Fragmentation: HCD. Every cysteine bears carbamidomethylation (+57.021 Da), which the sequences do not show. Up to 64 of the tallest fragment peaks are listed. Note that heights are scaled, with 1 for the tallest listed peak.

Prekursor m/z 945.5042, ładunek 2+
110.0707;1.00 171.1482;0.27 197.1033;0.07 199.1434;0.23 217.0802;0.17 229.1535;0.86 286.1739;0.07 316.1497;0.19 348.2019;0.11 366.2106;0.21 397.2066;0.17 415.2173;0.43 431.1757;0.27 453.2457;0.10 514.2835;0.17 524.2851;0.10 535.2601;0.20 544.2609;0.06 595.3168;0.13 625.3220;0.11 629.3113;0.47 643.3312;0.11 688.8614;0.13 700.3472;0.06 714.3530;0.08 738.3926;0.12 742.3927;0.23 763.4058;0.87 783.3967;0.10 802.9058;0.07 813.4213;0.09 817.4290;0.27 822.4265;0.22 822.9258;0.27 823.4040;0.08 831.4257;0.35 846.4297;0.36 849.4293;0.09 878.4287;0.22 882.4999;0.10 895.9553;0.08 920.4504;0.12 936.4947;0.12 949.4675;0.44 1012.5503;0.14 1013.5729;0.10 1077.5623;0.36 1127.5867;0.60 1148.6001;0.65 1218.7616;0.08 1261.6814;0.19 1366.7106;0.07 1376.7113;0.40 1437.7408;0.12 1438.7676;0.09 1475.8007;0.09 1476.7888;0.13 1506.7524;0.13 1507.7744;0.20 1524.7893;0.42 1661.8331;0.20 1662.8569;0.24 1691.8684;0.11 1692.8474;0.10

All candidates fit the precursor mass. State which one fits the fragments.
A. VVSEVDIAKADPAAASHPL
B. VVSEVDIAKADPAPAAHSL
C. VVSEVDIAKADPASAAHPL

Which one? A, VVSEVDIAKADPAAASHPL.

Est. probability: 99%
Fragment annotation: immonium H at 110.0707, a2 at 171.1482, b2 at 199.1434, internal SE at 217.0802, y2 at 229.1535, b3 at 286.1739, internal VSE at 316.1497, y3-H2O at 348.2019, y3 at 366.2106, b4-H2O at 397.2066, b4 at 415.2173, internal SEVD at 431.1757, y4 at 453.2457, b5 at 514.2835, y5 at 524.2851, internal PAAASH at 535.2601, y6 at 595.3168, b6 at 629.3113, y14²⁺ at 688.8614, y15²⁺ at 738.3926, b7 at 742.3927, y8 at 763.4058, y16²⁺ at 802.9058, b8 at 813.4213, b17-H2O²⁺ at 822.4265, b17-H2O²⁺ iso1 at 822.9258, b17²⁺ at 831.4257, y17²⁺ at 846.4297, y9 at 878.4287, y18²⁺ at 895.9553, prec-H2O²⁺ at 936.4947, y10 at 949.4675, b10 at 1012.5503, y11 at 1077.5623, b11 at 1127.5867, y12 at 1148.6001, y13 at 1261.6814, b14 at 1366.7106, y14 at 1376.7113, b15 at 1437.7408, b16-H2O at 1506.7524, b16-NH3 at 1507.7744, b16 at 1524.7893, b17 at 1661.8331, y17 at 1691.8684